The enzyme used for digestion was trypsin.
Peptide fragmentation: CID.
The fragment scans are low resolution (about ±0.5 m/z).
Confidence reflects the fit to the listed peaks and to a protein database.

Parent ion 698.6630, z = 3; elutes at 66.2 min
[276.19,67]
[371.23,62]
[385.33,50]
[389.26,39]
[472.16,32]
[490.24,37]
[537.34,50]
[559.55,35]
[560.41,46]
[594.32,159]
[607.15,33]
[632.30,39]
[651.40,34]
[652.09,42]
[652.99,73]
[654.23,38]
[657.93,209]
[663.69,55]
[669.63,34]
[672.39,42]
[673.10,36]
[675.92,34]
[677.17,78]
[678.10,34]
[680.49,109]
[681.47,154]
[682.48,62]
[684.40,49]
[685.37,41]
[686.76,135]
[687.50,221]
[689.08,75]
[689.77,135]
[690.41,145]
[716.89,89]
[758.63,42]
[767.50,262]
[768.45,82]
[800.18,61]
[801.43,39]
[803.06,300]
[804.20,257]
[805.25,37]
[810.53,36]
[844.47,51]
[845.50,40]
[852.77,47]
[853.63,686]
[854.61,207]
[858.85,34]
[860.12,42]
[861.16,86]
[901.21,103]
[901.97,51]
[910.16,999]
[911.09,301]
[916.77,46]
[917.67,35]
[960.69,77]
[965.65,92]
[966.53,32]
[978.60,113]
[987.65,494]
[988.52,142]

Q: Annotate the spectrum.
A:
  910.16 y(17)++
  853.63 y(16)++
  803.06 y(15)++
  767.50 y(14)++ or b(14)-H2O++
  687.50 b(13)-H2O++
  965.65 b(18)-H2O++
  716.89 y(13)++
  960.69 y(18)++
  276.19 b(2)+
  371.23 b(3)-H2O+
  490.24 b(4)+

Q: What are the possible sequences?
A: C[Propionamide]TLTATNSIFGNPC[Carbamidomethyl]HGTTK, probability 90%

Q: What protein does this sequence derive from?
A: Plasminogen (CGI_10002385, K1Q0M9), residues 773 to 791; the same sequence is also encoded elsewhere (other genes: 2).